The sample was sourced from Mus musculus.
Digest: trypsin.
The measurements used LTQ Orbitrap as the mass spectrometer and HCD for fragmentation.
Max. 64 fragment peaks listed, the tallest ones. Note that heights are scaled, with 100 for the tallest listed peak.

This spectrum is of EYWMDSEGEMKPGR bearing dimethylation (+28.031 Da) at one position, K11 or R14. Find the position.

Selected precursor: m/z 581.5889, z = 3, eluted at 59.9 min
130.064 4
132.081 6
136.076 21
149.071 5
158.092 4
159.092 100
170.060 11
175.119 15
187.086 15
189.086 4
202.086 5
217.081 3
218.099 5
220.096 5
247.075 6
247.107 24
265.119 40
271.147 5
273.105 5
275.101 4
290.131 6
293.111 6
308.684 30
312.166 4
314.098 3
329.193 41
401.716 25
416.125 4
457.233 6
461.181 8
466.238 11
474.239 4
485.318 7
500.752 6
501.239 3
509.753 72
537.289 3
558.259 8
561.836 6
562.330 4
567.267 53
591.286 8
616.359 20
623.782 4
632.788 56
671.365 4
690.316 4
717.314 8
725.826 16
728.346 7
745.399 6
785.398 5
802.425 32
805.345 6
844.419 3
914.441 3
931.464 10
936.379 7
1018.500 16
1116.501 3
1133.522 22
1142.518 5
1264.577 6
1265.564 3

Assigned site K11: EYWMDSEGEMK(+28.03)PGR. K11, not R14, is consistent with y1 at 175.119 and y3 at 329.193.

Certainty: 90%
Assigned peaks: 159.092 = Imm-W, 509.753 = y9++, 632.788 = y11++, 567.267 = y10++, 329.193 = y3, 265.119 = a2, 802.425 = y7, 308.684 = y5++, 401.716 = y7++, 1133.522 = y10, 136.076 = Imm-Y, 616.359 = y5, 1018.500 = y9, 725.826 = y12++, 175.119 = y1, 466.238 = y8++, 931.464 = y8, 461.181 = b3-H2O, 558.259 = y10-H2O++, 717.314 = y12-NH3++, 485.318 = y4, 1264.577 = y11, 457.233 = y8-H2O++, 500.752 = y9-H2O++, 247.075 = int MD, 745.399 = y6, 293.111 = b2, 785.398 = y7-NH3, 275.101 = b2-H2O, 623.782 = y11-H2O++, 474.239 = int GEMK(+28.03), 189.086 = int SE-CO, 158.092 = y1-NH3, 312.166 = y3-NH3, 914.441 = y8-NH3, 217.081 = int SE, 1116.501 = y10-NH3, 501.239 = y9-NH3++